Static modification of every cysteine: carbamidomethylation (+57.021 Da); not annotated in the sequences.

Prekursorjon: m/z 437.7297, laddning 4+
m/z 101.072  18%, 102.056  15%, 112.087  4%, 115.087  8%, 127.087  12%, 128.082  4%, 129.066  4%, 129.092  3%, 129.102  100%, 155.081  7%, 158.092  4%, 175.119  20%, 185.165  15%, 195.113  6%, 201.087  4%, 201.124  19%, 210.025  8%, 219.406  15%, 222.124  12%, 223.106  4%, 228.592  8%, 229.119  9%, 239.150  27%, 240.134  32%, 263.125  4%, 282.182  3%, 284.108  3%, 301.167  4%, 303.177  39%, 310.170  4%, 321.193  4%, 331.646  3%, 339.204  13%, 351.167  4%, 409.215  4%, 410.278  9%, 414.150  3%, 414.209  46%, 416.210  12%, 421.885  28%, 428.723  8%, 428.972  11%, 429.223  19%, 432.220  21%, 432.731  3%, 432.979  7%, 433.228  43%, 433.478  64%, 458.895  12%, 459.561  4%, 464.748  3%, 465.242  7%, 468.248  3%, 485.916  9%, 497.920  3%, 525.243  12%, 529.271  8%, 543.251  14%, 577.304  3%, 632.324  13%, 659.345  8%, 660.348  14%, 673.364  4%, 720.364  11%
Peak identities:
175.119,y1
303.177,y3
432.220,y4
673.364,y6
632.324,y11 2+
421.885,y11 3+
497.920,y13 3+
158.092,y1-NH3
414.209,y4-H2O
543.251,y5-NH3
239.150,b2-H2O
240.134,b2-NH3
339.204,b3-NH3
468.248,b4-NH3
529.271,b9-H2O 2+
101.072,a1
433.228,p-H2O 4+
433.478,p-NH3 4+
129.066,GA internal
201.124,VE-CO internal
229.119,VE internal
102.056,immonium E
112.087,immonium R-NH3
Peptide matches:
* QKVEPLRAELQEGAR plus an aluminium ion in place of three protons (+23.958 Da), site not determined (0.40)
* another sequence or form (0.60)

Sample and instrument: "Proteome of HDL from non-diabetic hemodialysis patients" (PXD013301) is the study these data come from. The biological source of the sample is Homo sapiens. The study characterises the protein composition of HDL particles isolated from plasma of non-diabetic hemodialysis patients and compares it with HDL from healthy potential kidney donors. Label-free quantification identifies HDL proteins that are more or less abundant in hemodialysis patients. Conditions of this sample: material: HDL from plasma; clinical group: healthy control (potential kidney donor). Proteolytic enzyme: trypsin. Spectra from Q Exactive.